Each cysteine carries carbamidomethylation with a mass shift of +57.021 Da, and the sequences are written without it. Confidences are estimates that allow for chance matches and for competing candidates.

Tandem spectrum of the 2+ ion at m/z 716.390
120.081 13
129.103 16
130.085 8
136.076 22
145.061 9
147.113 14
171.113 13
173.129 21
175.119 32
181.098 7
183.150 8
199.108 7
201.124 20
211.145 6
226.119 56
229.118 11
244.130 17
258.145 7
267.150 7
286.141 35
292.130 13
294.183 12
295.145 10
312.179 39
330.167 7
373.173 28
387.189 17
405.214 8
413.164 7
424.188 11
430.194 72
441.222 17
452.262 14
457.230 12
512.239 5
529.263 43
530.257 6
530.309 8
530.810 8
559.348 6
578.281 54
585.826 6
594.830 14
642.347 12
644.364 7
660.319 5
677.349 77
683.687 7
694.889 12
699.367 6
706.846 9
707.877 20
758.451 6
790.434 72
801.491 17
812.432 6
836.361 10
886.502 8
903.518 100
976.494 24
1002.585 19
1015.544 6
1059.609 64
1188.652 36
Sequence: (carb)-TVEGVLIVHEHR - firm
Mods: carbamylation on the N-terminus | Chemical formula: C62H102N20O19 | Theoretical neutral mass: 1430.7630 Da | Matched intensity: 70% | Protein's organism: Homo sapiens
Ion assignments: 145.061 is b1 | 175.119 is y1 | 201.124 is int(VE-CO) | 226.119 is b2-H2O | 229.118 is int(VE) | 244.130 is b2 | 286.141 is int(VEG) | 312.179 is y2 | 373.173 is b3 | 430.194 is b4 | 441.222 is y3 | 452.262 is y7^2 | 529.263 is b5 | 530.309 is y9^2 | 530.810 is y9^2 iso1 | 578.281 is y4 | 585.826 is y10-H2O^2 | 594.830 is y10^2 | 642.347 is b6 | 644.364 is y11^2 | 660.319 is y5-NH3 | 677.349 is y5 | 707.877 is precursor-NH3^2 | 790.434 is y6 | 903.518 is y7 | 1002.585 is y8 | 1059.609 is y9 | 1188.652 is y10

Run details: This one is from Homo sapiens. Sample details: run type: fraction series; strain: HEK293; material: cells; dose: 250 µg peptide; fraction: 04. For digestion, trypsin was used. The experiment used HCD for fragmentation.